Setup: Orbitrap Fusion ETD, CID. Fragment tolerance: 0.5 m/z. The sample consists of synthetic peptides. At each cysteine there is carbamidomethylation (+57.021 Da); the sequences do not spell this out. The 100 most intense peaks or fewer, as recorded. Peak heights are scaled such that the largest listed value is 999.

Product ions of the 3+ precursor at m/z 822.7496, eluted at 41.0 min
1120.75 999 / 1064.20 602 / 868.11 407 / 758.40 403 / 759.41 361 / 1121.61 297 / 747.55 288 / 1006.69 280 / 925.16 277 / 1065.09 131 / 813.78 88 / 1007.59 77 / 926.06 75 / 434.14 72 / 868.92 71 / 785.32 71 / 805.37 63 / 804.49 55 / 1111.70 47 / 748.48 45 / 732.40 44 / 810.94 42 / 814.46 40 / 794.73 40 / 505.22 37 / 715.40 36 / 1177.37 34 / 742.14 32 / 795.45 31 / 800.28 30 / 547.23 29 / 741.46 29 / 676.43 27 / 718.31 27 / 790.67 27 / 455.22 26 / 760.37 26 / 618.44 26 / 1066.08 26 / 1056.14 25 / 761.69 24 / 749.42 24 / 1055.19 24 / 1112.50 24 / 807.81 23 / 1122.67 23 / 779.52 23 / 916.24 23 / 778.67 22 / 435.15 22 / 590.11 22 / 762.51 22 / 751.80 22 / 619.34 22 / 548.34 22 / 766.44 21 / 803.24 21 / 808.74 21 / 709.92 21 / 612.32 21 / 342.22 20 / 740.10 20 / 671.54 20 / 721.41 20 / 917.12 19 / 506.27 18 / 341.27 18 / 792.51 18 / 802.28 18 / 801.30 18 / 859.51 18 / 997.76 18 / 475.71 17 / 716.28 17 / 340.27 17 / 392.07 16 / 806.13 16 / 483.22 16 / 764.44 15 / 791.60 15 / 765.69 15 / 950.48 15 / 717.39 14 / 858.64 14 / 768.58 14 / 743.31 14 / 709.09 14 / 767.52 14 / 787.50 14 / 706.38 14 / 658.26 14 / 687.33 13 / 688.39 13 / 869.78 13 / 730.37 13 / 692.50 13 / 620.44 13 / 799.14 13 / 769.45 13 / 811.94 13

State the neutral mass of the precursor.
2465.227 Da. Working: subtract the proton mass 1.00728 from the m/z, then multiply by 3.

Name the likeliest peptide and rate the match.
LLIDYNPDSQELDFRHYSIK - high, 99%

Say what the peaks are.
b(4) at 455.22, b(5) at 618.44, b(6)-17 at 715.40, b(6)-17 isotope at 716.28, b(6) at 732.40, y(18)^3+ at 747.55, b(13)^2+ at 758.40, y(14)^2+ at 868.11, y(15)^2+ at 925.16, y(16)^2+ at 1006.69, y(17)^2+ at 1064.20, y(18)^2+ at 1120.75

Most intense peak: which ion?
The ion at m/z 1120.75 is y(18)^2+, corresponding to the last 18 residues (IDYNPDSQELDFRHYSIK), charge 2+.

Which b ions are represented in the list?
b4, b5, b6 and b13.